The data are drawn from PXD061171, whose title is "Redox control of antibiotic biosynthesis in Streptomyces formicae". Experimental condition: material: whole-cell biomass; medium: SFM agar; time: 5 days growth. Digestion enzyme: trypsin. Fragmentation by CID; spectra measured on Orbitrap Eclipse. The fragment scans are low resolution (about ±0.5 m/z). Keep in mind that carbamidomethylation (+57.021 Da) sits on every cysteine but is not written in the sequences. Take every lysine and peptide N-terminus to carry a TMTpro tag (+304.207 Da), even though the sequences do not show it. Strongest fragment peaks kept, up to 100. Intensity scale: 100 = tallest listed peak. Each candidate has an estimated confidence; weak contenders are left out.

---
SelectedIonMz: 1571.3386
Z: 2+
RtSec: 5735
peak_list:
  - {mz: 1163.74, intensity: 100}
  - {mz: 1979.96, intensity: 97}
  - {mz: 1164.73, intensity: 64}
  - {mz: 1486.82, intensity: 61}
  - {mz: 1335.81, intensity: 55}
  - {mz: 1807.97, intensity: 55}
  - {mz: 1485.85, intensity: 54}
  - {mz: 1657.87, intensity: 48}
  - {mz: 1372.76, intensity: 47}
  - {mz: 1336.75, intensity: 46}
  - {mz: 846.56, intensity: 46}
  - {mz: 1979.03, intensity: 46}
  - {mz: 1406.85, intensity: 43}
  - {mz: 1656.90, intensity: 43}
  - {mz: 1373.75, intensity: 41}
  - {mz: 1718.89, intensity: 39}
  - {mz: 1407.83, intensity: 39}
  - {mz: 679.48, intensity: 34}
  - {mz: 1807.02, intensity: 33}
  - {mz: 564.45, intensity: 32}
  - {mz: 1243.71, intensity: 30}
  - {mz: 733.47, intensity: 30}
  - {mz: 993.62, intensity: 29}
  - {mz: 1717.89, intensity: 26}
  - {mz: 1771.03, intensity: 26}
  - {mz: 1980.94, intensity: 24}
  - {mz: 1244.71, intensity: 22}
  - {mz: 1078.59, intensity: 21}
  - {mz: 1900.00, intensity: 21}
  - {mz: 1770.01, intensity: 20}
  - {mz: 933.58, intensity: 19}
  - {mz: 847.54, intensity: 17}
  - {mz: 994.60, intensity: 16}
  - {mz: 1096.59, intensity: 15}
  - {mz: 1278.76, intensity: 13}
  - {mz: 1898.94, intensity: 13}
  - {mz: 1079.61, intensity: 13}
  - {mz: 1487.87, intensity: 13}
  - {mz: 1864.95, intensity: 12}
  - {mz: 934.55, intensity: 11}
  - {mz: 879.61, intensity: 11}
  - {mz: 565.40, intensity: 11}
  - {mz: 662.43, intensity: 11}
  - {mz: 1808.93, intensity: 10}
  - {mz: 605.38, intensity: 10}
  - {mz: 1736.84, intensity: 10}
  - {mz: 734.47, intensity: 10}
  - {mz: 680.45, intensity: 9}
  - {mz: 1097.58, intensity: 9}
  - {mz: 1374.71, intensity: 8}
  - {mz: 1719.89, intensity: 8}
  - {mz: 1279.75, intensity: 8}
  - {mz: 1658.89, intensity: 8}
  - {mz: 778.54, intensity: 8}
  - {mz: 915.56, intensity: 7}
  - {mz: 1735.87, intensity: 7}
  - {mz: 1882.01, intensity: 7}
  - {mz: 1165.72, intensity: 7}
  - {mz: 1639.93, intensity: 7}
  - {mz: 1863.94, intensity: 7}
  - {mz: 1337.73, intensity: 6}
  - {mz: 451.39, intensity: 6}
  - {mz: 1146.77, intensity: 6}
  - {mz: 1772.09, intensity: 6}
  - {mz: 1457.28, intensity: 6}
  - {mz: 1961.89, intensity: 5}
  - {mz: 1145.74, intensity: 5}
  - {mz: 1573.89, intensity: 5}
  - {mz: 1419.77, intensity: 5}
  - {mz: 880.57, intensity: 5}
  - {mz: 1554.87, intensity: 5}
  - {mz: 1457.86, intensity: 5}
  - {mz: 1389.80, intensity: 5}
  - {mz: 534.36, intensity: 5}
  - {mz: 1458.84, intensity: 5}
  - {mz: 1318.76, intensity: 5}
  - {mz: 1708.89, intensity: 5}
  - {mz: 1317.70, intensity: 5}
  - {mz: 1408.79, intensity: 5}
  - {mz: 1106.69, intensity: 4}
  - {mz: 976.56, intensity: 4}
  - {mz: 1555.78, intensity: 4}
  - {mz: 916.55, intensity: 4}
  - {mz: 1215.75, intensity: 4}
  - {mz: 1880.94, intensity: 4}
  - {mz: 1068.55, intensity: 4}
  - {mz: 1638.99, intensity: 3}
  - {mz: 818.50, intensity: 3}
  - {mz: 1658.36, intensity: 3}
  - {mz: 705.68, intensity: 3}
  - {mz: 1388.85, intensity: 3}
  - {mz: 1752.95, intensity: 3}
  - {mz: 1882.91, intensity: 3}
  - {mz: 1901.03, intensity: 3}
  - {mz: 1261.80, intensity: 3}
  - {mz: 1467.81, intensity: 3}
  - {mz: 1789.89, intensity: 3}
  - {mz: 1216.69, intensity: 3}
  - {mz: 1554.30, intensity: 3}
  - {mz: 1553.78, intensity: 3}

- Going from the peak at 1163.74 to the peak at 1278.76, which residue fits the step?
  Difference 115.02, in line with aspartate (D) (residue mass 115.03).

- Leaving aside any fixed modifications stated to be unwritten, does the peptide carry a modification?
  No modifications to list.

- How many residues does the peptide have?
  The peptide has 24 residues.

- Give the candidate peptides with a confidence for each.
    QTAGAISYFELSYAGDGINTVDLK: 99%

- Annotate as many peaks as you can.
  y1 (451.39), y2 (564.45), y3 (679.48), y4 (778.54), y5 (879.61), y6 (993.62), y7 (1106.69), y8 (1163.74), y9 (1278.76), y10 (1335.81), y11 (1406.85), y13 (1656.90), y14 (1770.01), y15 (1898.94), b2 (534.36), b3 (605.38), b4 (662.43), b5 (733.47), b6 (846.56), b7 (933.58), b8 (1096.59), b9 (1243.71), b10 (1372.76), b11 (1485.85), b13 (1735.87), b14 (1807.02), b15 (1863.94), b16 (1979.03), y6-NH3 (976.56), y8-H2O (1145.74), y8-NH3 (1146.77), y9-NH3 (1261.80), y10-H2O (1317.70), y10-NH3 (1318.76), y11-H2O (1388.85), y11-NH3 (1389.80), y13-H2O (1638.99), y13-NH3 (1639.93), y14-NH3 (1752.95), y15-NH3 (1882.01), b7-H2O (915.56), b8-H2O (1078.59), b11-H2O (1467.81), b12-H2O (1554.87), b13-H2O (1717.89), b13-NH3 (1718.89), b14-NH3 (1789.89), a6 (818.50), a8 (1068.55), a9 (1215.75), a11 (1457.86), y2 M+1 (565.40), y3 M+1 (680.45), b5 M+1 (734.47), b6 M+1 (847.54), y5 M+1 (880.57), b7 M+1 (934.55), y6 M+1 (994.60), b8 M+1 (1097.58), y8 M+1 (1164.73), b9 M+1 (1244.71), y9 M+1 (1279.75), y10 M+1 (1336.75), b10 M+1 (1373.75), y11 M+1 (1407.83), b11 M+1 (1486.82), y13 M+1 (1657.87), b13-NH3 M+1 (1719.89), b13 M+1 (1736.84), y14 M+1 (1771.03), y15-NH3 M+1 (1882.91)

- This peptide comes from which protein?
  Phosphate-binding protein (KY5_3809, A0A291QBG6), residues 244 to 267.

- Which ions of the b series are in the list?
  b2, b3, b4, b5, b6, b7, b8, b9, b10, b11, b13, b14, b15 and b16.

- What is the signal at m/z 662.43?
  You are looking at b4 at m/z 662.43, which corresponds to the first 4 residues (QTAG), charge 1+.

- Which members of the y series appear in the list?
  y1, y2, y3, y4, y5, y6, y7, y8, y9, y10, y11, y13, y14 and y15.